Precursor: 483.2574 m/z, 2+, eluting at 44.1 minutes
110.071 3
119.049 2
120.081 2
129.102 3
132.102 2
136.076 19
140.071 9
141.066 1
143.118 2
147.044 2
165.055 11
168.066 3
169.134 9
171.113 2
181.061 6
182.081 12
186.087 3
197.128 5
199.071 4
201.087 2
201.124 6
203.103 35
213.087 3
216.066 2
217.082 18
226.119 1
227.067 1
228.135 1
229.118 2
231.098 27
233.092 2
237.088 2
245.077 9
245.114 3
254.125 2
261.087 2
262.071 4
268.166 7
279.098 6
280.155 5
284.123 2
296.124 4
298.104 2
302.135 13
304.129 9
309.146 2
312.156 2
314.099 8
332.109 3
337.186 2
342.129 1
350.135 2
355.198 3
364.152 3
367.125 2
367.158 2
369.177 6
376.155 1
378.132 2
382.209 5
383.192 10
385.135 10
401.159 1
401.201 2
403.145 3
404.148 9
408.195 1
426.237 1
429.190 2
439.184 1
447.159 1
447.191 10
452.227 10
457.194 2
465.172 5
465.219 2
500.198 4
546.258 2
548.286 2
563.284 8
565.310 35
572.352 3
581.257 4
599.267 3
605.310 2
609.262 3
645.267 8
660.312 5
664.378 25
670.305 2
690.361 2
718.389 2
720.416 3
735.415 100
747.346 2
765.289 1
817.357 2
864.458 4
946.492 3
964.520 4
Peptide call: TEAVLNRY
Conf.: confident
Could also be: none
Elemental formula: C42H68N12O14
Calculated mass: 964.4978 Da
Precursor error: +2.5 ppm
Bond coverage: 6 of 7
Species: Homo sapiens
Precursor neutral mass: 964.500 Da
Order not fixed by the main ion series: N6-R7
Peak identities:
* 136.076 = immonium Y
* 143.118 = int(AV-CO)
* 171.113 = int(AV)
* 182.081 = y1+
* 201.087 = int(EA)
* 203.103 = a2+
* 213.087 = b2-H2O+
* 228.135 = int(LN)
* 231.098 = b2+
* 284.123 = b3-H2O+
* 302.135 = b3+
* 383.192 = b4-H2O+
* 401.201 = b4+
* 452.227 = y3+
* 548.286 = y4-NH3+
* 565.310 = y4+
* 664.378 = y5+
* 718.389 = y6-NH3+
* 735.415 = y6+
* 864.458 = y7+

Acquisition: This sample is of Homo sapiens origin. A protease was not used on the sample before the peptides were measured. Data acquired on Orbitrap Ascend.